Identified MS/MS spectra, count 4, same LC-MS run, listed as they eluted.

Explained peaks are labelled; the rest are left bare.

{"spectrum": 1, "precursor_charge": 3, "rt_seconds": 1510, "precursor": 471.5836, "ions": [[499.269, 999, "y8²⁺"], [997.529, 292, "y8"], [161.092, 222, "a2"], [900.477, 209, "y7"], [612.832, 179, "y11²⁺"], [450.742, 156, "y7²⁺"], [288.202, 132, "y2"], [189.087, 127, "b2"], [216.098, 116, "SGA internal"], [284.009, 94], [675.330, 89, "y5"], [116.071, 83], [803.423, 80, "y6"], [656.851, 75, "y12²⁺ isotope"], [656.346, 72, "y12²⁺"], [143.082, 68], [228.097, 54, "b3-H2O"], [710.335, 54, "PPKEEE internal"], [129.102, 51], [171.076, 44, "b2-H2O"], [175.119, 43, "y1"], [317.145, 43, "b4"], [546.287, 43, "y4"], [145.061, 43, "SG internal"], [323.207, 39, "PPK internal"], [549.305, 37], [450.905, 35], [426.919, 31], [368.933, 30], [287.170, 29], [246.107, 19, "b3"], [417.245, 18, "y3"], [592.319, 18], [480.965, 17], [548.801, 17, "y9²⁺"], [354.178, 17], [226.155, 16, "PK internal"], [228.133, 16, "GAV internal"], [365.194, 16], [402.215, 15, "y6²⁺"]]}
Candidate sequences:
1. TSGAVPPKEEELR | 99%
Formula: C60H101N17O22 | Calculated mass: 1411.7307 Da | Explained intensity: 86% | Species: Homo sapiens

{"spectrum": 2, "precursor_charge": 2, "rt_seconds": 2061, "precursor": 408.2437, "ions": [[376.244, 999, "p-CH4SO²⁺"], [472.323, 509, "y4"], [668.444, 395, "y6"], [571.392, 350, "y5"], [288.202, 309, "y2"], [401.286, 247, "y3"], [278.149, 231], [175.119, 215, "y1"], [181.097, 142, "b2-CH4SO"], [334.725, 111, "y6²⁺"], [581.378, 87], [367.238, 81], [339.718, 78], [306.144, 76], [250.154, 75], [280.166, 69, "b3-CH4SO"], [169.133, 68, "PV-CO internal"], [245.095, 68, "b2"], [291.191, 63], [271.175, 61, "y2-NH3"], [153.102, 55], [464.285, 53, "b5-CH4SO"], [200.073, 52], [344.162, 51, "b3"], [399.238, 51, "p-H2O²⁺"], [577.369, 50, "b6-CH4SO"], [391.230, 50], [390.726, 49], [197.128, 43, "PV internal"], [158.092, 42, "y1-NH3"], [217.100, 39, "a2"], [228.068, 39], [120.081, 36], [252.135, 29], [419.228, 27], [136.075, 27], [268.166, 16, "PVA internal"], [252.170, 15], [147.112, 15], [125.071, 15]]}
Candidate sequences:
1. M(ox)PVALLR | 99%
Formula: C36H66N10O9S | Calculated mass: 814.4735 Da | Explained intensity: 78% | Species: Homo sapiens

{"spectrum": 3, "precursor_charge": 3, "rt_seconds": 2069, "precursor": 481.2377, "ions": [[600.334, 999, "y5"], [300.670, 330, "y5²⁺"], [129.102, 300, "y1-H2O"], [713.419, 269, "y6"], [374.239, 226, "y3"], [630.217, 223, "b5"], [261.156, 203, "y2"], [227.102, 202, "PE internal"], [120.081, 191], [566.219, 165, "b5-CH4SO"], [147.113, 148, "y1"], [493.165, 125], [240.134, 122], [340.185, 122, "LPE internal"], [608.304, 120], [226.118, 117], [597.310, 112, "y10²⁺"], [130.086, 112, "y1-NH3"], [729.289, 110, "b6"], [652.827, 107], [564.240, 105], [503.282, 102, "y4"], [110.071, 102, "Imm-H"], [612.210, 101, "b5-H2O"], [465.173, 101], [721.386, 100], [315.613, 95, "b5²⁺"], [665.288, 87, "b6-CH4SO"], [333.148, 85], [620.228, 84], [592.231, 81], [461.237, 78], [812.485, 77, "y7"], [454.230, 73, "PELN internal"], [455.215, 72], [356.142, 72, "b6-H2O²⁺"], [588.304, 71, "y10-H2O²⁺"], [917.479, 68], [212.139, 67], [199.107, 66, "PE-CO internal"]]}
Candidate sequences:
1. M(ox)TEDHVLPELNK | 99%
Formula: C61H100N16O22S | Calculated mass: 1440.6919 Da | Explained intensity: 73% | Species: Homo sapiens

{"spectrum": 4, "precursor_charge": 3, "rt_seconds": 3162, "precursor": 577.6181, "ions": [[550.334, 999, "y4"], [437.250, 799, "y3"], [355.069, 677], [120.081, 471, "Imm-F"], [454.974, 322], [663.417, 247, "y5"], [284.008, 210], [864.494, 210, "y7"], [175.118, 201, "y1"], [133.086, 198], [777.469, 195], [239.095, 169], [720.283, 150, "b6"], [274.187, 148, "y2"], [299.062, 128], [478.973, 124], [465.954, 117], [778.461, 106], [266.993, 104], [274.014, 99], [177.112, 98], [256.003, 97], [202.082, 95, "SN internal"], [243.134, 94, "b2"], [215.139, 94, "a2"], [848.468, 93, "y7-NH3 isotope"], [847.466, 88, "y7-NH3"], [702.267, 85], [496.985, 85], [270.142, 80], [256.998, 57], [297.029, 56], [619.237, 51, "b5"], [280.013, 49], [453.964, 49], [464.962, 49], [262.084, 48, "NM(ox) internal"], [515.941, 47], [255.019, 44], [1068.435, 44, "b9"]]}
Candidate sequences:
1. IENM(ox)DTFSNLLYVR | 99%
Formula: C76H119N19O25S | Calculated mass: 1729.8345 Da | Explained intensity: 54% | Species: Homo sapiens

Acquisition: Organism of origin: Homo sapiens. Protein digestion was performed with trypsin. Fragment ions were generated by HCD.